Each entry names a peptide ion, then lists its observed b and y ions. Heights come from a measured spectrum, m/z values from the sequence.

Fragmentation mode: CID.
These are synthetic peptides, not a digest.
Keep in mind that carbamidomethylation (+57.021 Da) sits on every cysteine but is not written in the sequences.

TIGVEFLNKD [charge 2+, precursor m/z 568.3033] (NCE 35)
'215.139': 16 <b2>
'262.140': 5 <y2>
'272.160': 6 <b3>
'371.229': 10 <b4>
'376.183': 8 <y3>
'461.237': 4 <y8++>
'489.267': 8 <y4>
'500.271': 12 <b5>
'501.785': 43 <b9++>
'517.779': 10 <y9++>
'636.335': 11 <y5>
'647.340': 11 <b6>
'760.424': 8 <b7>
'765.378': 28 <y6>
'864.446': 4 <y7>
'874.467': 10 <b8>
'921.468': 100 <y8>
'1002.562': 3 <b9>

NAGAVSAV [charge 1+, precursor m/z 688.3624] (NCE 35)
'243.109': 11 <b3>
'276.155': 27 <y3>
'314.146': 24 <b4>
'375.224': 9 <y4>
'413.214': 100 <b5>
'446.261': 18 <y5>
'500.246': 38 <b6>
'503.282': 16 <y6>
'571.283': 95 <b7>
'574.320': 9 <y7>

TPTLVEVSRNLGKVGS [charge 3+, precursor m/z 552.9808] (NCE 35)
'199.108': 8 <b2>
'300.155': 3 <b3>
'390.235': 2 <y4>
'413.239': 7 <b4>
'415.746': 7 <y8++>
'447.256': 11 <y5>
'459.262': 16 <y9++>
'492.280': 12 <b9++>
'508.796': 15 <y10++>
'512.308': 8 <b5>
'560.340': 2 <y6>
'573.317': 52 <y11++>
'605.843': 5 <b11++>
'622.852': 73 <y12++>
'641.350': 3 <b6>
'674.383': 6 <y7>
'679.394': 29 <y13++>
'698.401': 4 <b13++>
'729.917': 100 <y14++>
'740.419': 2 <b7>
'747.936': 3 <b14++>
'776.446': 9 <b15++>
'778.444': 8 <y15++>
'917.516': 1 <y9>
'983.552': 2 <b9>

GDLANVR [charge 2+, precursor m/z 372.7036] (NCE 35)
'173.056': 11 <b2>
'175.119': 12 <y1>
'274.187': 9 <y2>
'286.140': 97 <b3>
'344.193': 3 <y6++>
'357.177': 23 <b4>
'388.230': 100 <y3>
'459.267': 95 <y4>
'471.220': 4 <b5>
'570.288': 3 <b6>
'572.352': 32 <y5>

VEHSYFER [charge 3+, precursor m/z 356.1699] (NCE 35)
'175.119': 5 <y1>
'183.592': 1 <b3++>
'226.119': 13 <y3++>
'227.108': 3 <b4++>
'229.118': 5 <b2>
'304.162': 29 <y2>
'307.650': 4 <y4++>
'308.640': 10 <b5++>
'366.177': 8 <b3>
'382.174': 3 <b6++>
'419.696': 11 <y6++>
'451.230': 60 <y3>
'453.209': 3 <b4>
'484.217': 100 <y7++>
'614.293': 3 <y4>
'616.273': 5 <b5>
'701.325': 4 <y5>

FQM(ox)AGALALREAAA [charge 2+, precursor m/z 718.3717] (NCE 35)
'276.134': 8 <b2>
'423.170': 4 <b3>
'494.207': 5 <b4>
'517.273': 18 <y5>
'538.289': 3 <b10++>
'551.228': 3 <b5>
'580.808': 3 <y12++>
'602.811': 9 <b11++>
'622.265': 6 <b6>
'630.357': 19 <y6>
'638.329': 59 <b12++>
'644.838': 2 <y13++>
'673.848': 100 <b13++>
'701.394': 28 <y7>
'735.349': 6 <b7>
'806.387': 10 <b8>
'814.478': 16 <y8>
'885.515': 4 <y9>
'919.471': 10 <b9>
'942.537': 13 <y10>
'1013.574': 11 <y11>
'1075.572': 7 <b10>
'1160.609': 13 <y12>
'1204.614': 3 <b11>
'1275.651': 2 <b12>

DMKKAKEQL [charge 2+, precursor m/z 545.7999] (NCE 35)
'260.160': 5 <y2>
'375.170': 2 <b3>
'389.203': 2 <y3>
'422.766': 33 <y7++>
'480.253': 30 <b8++>
'488.286': 100 <y8++>
'503.265': 4 <b4>
'517.298': 7 <y4>
'574.302': 5 <b5>
'588.335': 21 <y5>
'702.397': 5 <b6>
'716.430': 34 <y6>
'831.439': 4 <b7>
'844.525': 7 <y7>

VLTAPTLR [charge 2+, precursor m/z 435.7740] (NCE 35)
'175.119': 6 <y1>
'213.160': 31 <b2>
'314.207': 9 <b3>
'329.698': 3 <y6++>
'385.245': 9 <b4>
'486.303': 31 <y4>
'557.341': 12 <y5>
'658.388': 100 <y6>

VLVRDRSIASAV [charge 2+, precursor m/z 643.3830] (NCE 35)
'213.160': 2 <b2>
'312.228': 2 <b3>
'370.232': 2 <b6++>
'413.748': 5 <b7++>
'468.329': 5 <b4>
'470.290': 3 <b8++>
'487.773': 4 <y9++>
'505.809': 6 <b9++>
'537.307': 3 <y10++>
'547.309': 2 <y6>
'549.325': 9 <b10++>
'583.356': 33 <b5>
'584.844': 21 <b11++>
'593.849': 100 <y11++>
'703.410': 32 <y7>
'739.457': 2 <b6>
'818.437': 7 <y8>
'939.573': 1 <b8>
'974.538': 1 <y9>

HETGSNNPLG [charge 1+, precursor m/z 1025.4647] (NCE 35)
'400.219': 3 <y4>
'512.210': 8 <b5>
'601.294': 1 <y6>
'626.253': 14 <b6>
'658.315': 9 <y7>
'740.296': 94 <b7>
'759.363': 40 <y8>
'837.349': 8 <b8>
'888.406': 9 <y9>
'950.433': 100 <b9>

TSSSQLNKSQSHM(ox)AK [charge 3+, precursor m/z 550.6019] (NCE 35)
'189.087': 5 <b2>
'251.626': 2 <y4++>
'365.185': 3 <y3>
'402.687': 1 <y7++>
'423.719': 2 <b8++>
'466.735': 5 <y8++>
'491.210': 5 <b5>
'502.244': 7 <y4>
'523.756': 23 <y9++>
'531.265': 12 <b10++>
'574.781': 3 <b11++>
'580.298': 19 <y10++>
'589.276': 15 <y5>
'604.294': 5 <b6>
'643.310': 6 <b12++>
'644.327': 12 <y11++>
'687.843': 32 <y12++>
'717.335': 8 <y6>
'718.337': 2 <b7>
'731.359': 100 <y13++>
'752.346': 4 <b14++>
'774.875': 17 <y14++>
'804.367': 3 <y7>
'846.432': 1 <b8>

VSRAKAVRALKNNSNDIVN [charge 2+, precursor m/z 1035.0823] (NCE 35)
'704.928': 3 <b13++>
'805.466': 5 <b15++>
'862.979': 82 <b16++>
'868.548': 3 <b8>
'919.521': 5 <b17++>
'969.056': 23 <b18++>
'985.548': 2 <y18++>
'1017.496': 100 <y9>

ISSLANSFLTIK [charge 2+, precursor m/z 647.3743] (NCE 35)
'201.123': 9 <b2>
'260.197': 7 <y2>
'288.155': 8 <b3>
'361.245': 36 <y3>
'401.239': 7 <b4>
'472.277': 18 <b5>
'474.329': 19 <y4>
'503.800': 2 <y9++>
'547.316': 30 <y10++>
'586.320': 8 <b6>
'590.832': 11 <y11++>
'621.397': 18 <y5>
'673.352': 2 <b7>
'708.429': 28 <y6>
'820.420': 3 <b8>
'822.472': 95 <y7>
'893.509': 100 <y8>
'933.504': 14 <b9>
'1006.593': 18 <y9>
'1034.552': 5 <b10>
'1093.625': 64 <y10>
'1147.636': 9 <b11>
'1180.657': 17 <y11>